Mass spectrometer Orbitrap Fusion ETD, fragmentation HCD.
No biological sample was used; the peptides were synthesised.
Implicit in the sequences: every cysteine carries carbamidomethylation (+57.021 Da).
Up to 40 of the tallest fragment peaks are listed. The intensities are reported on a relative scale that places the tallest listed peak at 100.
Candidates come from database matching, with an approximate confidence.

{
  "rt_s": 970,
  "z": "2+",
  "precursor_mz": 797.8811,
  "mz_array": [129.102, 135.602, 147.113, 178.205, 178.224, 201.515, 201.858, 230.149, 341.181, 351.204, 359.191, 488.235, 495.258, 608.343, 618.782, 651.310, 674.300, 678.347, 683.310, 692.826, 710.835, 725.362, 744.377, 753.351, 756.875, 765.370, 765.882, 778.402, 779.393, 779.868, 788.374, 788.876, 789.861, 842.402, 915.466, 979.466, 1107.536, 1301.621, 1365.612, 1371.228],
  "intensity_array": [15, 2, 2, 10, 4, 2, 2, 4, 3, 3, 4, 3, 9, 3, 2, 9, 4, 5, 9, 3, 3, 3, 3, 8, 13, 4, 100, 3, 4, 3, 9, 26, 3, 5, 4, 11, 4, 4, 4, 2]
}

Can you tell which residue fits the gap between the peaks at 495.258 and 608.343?
The step is 113.085; leucine or isoleucine (L/I) has residue mass 113.084 and matches it.

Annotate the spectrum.
147.113 -> y1+ +K, 351.204 -> y3+ +GF, 495.258 -> y5+ +GS, 608.343 -> y6+ +L, 842.402 -> y8+ +SM[Oxidation], 979.466 -> y9+ +H, 1107.536 -> y10+ +Q, 618.782 -> y11++ +E, 1365.612 -> y12+ +E, 683.310 -> y12++, 230.149 -> b2+ +TK, 359.191 -> b3+ +E, 488.235 -> b4+ +E, 753.351 -> b6+ +QH, 651.310 -> b12++, 129.102 -> y1-H2O+, 778.402 -> y8-CH4SO+, 915.466 -> y9-CH4SO+, 1301.621 -> y12-CH4SO+, 674.300 -> y12-H2O++, 341.181 -> b3-H2O+, 725.362 -> a6+, 765.882 -> prec-CH4SO++, 788.876 -> prec-H2O++

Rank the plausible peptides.
TKEEQHSM[Oxidation]LGSGFK (prob. 99%)

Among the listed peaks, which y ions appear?
y1, y3, y5, y6, y8, y9, y10, y11 and y12.

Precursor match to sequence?
Since the calculated m/z is 797.8801, the error works out to +1.2 ppm.